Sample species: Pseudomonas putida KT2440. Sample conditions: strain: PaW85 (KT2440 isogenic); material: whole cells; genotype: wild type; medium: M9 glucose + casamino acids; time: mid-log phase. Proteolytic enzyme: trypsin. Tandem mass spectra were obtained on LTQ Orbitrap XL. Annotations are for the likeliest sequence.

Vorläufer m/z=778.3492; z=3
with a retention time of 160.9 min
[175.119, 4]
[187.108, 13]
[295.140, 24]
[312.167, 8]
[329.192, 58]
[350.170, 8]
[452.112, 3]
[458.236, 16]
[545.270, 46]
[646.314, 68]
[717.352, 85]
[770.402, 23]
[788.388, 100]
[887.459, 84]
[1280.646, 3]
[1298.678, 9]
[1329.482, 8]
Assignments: 175.119 [y1 +R] | 329.192 [y3 +PG] | 458.236 [y4 +E] | 545.270 [y5 +S] | 646.314 [y6 +T] | 717.352 [y7 +A] | 788.388 [y8 +A] | 887.459 [y9 +V] | 1298.678 [y14] | 187.108 [b2 +SV] | 350.170 [b3 +Y] | 312.167 [y3-NH3] | 1280.646 [y14-H2O] | 452.112 [C[Carbamidomethyl]MC[Carbamidomethyl] internal]
Best match: SVYSFC[Carbamidomethyl]MC[Carbamidomethyl]PGGTVVAATSEPGR, 0.99
Elemental formula: C98H153N27O33S3
Precursor mass error: -1.2 ppm
Explained intensity: 90%
Bond coverage: 11 of 21
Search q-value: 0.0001
Source protein: FAD-dependent protein C-terminal domain-containing protein (PP_1134, Q88NS1)
Residues: 329-350
Protein's organism: Pseudomonas putida
Order taken from the database: S1-V2, S4-C8, P9-V13, P20-G21